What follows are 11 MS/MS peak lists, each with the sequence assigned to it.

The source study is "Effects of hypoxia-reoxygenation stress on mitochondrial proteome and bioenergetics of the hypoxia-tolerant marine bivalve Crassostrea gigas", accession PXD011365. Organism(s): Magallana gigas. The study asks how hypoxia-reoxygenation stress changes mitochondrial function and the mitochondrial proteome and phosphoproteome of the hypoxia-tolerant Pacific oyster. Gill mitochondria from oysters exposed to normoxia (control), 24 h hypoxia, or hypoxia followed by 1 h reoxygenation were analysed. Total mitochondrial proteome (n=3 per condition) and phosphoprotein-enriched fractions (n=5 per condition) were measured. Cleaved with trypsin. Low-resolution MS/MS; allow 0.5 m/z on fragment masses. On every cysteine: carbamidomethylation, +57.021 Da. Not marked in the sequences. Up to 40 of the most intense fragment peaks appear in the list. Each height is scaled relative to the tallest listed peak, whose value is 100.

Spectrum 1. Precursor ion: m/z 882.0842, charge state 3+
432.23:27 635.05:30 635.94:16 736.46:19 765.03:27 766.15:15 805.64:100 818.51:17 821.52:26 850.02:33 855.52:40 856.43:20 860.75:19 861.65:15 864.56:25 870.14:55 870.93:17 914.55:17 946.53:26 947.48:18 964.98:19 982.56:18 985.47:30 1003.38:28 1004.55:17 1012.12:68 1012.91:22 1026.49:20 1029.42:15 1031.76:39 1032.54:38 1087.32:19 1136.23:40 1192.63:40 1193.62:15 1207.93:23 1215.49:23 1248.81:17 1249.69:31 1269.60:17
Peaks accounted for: 765.03: y15++ or b13++; 818.51: y7+; 821.52: b14++ or y16-H2O++; 850.02: b15++; 946.53: y9+; 947.48: y9+ M+1; 985.47: b8+; 1003.38: y10+; 1004.55: y10+ M+1; 1029.42: b19++; 1136.23: b21++; 1192.63: b22++; 1215.49: b10+; 1249.69: b23++
Interpretation: QEDTGYYQMVIAELGGATEDVINK
Confidence in the match: probable
Matched intensity: 34%
Bond coverage: 9 of 23

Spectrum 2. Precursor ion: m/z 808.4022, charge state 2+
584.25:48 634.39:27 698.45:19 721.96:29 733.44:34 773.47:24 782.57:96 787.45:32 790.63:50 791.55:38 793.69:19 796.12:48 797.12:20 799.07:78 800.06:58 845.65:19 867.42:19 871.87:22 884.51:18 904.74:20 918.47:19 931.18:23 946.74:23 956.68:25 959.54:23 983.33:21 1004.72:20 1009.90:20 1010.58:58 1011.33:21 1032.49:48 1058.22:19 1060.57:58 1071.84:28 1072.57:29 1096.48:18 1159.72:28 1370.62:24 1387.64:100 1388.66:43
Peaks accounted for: 584.25: y5+; 698.45: y6+; 799.07: precursor-H2O++; 918.47: b8+; 959.54: y8+; 1032.49: b9+; 1060.57: y9+; 1370.62: b12-NH3+; 1387.64: b12+; 1388.66: b12+ M+1
Interpretation: LQSLNTFNNPEEPI
Confidence in the match: probable
Matched intensity: 34%
Bond coverage: 5 of 13

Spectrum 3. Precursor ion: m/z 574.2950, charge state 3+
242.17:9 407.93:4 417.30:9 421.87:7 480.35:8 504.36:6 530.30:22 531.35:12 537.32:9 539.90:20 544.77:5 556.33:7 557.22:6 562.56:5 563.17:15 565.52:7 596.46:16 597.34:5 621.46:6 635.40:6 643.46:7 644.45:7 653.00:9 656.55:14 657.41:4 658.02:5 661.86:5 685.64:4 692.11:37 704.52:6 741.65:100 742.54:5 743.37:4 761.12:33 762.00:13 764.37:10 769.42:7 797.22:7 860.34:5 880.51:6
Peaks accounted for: 417.30: y3+; 504.36: b8++; 530.30: y4+; 539.90: b9++; 596.46: b10++; 643.46: y5+; 653.00: b11++; 761.12: y12++
Interpretation: AELDRFCDALIEIR
Confidence in the match: probable
Matched intensity: 26%
Bond coverage: 5 of 13

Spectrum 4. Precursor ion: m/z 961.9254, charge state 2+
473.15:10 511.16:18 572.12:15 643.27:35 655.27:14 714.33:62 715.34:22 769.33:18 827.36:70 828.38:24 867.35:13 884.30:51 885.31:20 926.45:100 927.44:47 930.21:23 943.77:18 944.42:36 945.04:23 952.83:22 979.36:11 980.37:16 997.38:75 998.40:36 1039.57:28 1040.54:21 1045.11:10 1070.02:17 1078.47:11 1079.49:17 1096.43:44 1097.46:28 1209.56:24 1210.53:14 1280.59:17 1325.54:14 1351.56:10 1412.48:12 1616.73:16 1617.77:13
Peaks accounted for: 473.15: b4+; 511.16: y4+; 572.12: b5+; 643.27: b6+; 655.27: y6+; 714.33: b7+; 715.34: b7+ M+1; 769.33: y7+; 827.36: b8+; 828.38: b8+ M+1; 867.35: y8-NH3+; 884.30: y8+; 885.31: y8+ M+1; 926.45: b9+; 927.44: b9+ M+1; 952.83: precursor-H2O++; 979.36: y9-H2O+; 980.37: y9-NH3+; 997.38: y9+; 998.40: y9+ M+1; 1039.57: b10+; 1040.54: b10+ M+1; 1078.47: y10-H2O+; 1079.49: y10-NH3+; 1096.43: y10+; 1097.46: y10+ M+1; 1209.56: y11+; 1210.53: y11+ M+1; 1280.59: y12+; 1325.54: b13+; 1351.56: y13+; 1616.73: b16+; 1617.77: b16+ M+1
Interpretation: (+42.01)-GEEDVAALVIDNGSGM(+15.99)CK
Confidence in the match: confident
Matched intensity: 87%
Bond coverage: 12 of 17

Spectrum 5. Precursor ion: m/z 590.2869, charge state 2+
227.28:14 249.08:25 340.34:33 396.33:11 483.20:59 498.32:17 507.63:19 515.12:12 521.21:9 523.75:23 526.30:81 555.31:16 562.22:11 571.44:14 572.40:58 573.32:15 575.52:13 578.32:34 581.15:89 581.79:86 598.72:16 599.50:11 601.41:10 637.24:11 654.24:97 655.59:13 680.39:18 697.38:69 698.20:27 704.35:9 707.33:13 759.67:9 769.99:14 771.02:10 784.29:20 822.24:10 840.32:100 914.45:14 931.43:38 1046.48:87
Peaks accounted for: 227.28: b2+; 249.08: y2+; 340.34: b3+; 483.20: y4+; 498.32: a4+; 526.30: b4+; 581.15: precursor-H2O++; 637.24: y6-NH3+; 654.24: y6+; 680.39: b6-NH3+; 697.38: b6+; 698.20: b6+ M+1; 840.32: y7+; 914.45: b8-NH3+; 931.43: b8+; 1046.48: b9+
Interpretation: ILLWGNSFDD
Confidence in the match: confident
Matched intensity: 63%
Bond coverage: 6 of 9

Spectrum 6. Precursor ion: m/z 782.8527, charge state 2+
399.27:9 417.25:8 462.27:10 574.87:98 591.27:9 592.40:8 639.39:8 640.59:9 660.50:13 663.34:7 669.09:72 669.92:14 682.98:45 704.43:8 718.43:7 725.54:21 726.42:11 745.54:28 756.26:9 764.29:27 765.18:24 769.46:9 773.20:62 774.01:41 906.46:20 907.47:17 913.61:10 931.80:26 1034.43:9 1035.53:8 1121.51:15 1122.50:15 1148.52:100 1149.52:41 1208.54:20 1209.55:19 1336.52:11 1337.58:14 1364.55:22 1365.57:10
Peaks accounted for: 399.27: b4-H2O+; 417.25: b4+; 574.87: y9++; 639.39: y10++; 663.34: y5+; 682.98: y11++; 756.26: b7-H2O+; 1034.43: y8-NH3+; 1148.52: y9+; 1149.52: y9+ M+1; 1364.55: y11+; 1365.57: y11+ M+1
Interpretation: TVSEPMEQEEVMR
Confidence in the match: probable
Matched intensity: 40%
Bond coverage: 4 of 12

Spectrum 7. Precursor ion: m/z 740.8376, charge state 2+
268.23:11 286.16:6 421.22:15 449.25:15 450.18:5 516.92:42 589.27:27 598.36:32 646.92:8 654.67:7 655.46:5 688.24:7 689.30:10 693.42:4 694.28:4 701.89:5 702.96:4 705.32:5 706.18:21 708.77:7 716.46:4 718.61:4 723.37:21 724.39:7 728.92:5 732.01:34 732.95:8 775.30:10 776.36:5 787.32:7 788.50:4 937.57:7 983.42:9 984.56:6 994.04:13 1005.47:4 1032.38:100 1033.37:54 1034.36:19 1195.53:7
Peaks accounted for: 268.23: b3-H2O+; 421.22: a4+; 449.25: b4+; 450.18: b4+ M+1; 516.92: y9++; 589.27: y10-H2O++; 598.36: y10++; 654.67: y11++; 688.24: b6-H2O+; 705.32: y12++; 706.18: b6+; 732.01: precursor-H2O++; 775.30: y7+; 776.36: y7+ M+1; 1032.38: y9+; 1033.37: y9+ M+1; 1195.53: y10+
Interpretation: ATLYPCPESASER
Confidence in the match: probable
Matched intensity: 70%
Bond coverage: 5 of 12

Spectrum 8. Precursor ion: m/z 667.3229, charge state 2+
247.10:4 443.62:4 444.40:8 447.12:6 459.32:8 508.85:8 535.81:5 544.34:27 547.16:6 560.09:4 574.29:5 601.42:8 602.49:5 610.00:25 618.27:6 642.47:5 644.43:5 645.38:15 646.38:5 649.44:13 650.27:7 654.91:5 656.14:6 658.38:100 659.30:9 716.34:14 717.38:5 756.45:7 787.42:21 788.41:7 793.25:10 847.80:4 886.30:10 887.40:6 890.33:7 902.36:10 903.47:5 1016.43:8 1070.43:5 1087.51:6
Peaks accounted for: 247.10: b2+; 459.32: y4+; 508.85: y10++; 544.34: y11++; 547.16: b5+; 574.29: y5+; 610.00: y12++; 618.27: b6+; 645.38: y6+; 646.38: y6+ M+1; 658.38: precursor-H2O++; 716.34: y7+; 717.38: y7+ M+1; 787.42: y8+; 788.41: y8+ M+1; 902.36: y9+; 903.47: y9+ M+1; 1016.43: y10+; 1070.43: y11-NH3+; 1087.51: y11+
Interpretation: DMANDAAADALKK
Confidence in the match: confident
Matched intensity: 68%
Bond coverage: 9 of 12

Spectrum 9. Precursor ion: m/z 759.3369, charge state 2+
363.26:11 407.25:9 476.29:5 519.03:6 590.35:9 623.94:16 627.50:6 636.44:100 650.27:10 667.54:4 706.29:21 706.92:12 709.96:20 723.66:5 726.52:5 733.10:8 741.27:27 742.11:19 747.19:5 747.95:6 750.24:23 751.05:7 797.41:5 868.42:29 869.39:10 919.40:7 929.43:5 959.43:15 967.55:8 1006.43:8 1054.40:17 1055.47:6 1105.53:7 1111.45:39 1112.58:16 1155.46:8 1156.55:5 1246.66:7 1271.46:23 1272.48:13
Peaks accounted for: 363.26: y3+; 407.25: b3+; 476.29: y4+; 590.35: y5+; 636.44: y10++; 650.27: b5+; 709.96: y11++; 747.19: b6-H2O+; 750.24: precursor-H2O++; 868.42: y7+; 869.39: y7+ M+1; 1054.40: y8+; 1055.47: y8+ M+1; 1111.45: y9+; 1112.58: y9+ M+1; 1155.46: b9+; 1156.55: b9+ M+1; 1271.46: y10+; 1272.48: y10+ M+1
Interpretation: VFCGWDYNITDK
Confidence in the match: confident
Matched intensity: 64%
Bond coverage: 8 of 11

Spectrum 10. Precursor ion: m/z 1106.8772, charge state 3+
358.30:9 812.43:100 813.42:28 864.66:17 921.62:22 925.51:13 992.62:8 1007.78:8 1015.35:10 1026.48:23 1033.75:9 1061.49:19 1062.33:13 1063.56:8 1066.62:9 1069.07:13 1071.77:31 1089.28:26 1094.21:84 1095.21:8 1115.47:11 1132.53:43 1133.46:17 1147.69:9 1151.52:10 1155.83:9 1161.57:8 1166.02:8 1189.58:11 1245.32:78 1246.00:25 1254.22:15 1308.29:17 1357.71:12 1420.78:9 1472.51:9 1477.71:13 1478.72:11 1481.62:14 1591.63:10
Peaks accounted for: 358.30: y3+ or y6++; 812.43: y7+; 813.42: y7+ M+1; 864.66: y15++; 921.62: y16++; 925.51: y8+; 1026.48: y9+; 1061.49: b9+; 1062.33: b9+ M+1; 1094.21: y19++; 1115.47: b10-NH3+; 1132.53: b10+; 1133.46: b10+ M+1; 1245.32: b22-H2O++; 1254.22: b22++; 1308.29: y23++; 1357.71: y24++; 1472.51: b26-H2O++; 1477.71: b13+; 1478.72: b13+ M+1; 1481.62: b26++; 1591.63: b14+
Interpretation: VNIYDVNDQAPTFNPVNYEVTIPEDIPNK
Confidence in the match: probable
Matched intensity: 73%
Bond coverage: 10 of 28

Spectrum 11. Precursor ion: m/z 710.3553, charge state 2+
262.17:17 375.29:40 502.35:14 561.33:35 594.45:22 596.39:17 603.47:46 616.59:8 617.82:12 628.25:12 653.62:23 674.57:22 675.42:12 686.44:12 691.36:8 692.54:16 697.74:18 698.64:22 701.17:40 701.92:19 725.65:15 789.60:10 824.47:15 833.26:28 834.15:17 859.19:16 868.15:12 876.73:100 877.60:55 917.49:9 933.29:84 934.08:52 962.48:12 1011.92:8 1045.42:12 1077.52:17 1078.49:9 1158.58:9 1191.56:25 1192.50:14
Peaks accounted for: 262.17: y2+; 375.29: y3+; 561.33: y4+; 594.45: y9-H2O++; 603.47: y9++; 701.17: precursor-H2O++; 962.48: y7+; 1045.42: b8+; 1077.52: y8+; 1078.49: y8+ M+1; 1158.58: b9+
Interpretation: ITQDCQLWLSR
Confidence in the match: confident
Matched intensity: 28%
Bond coverage: 6 of 10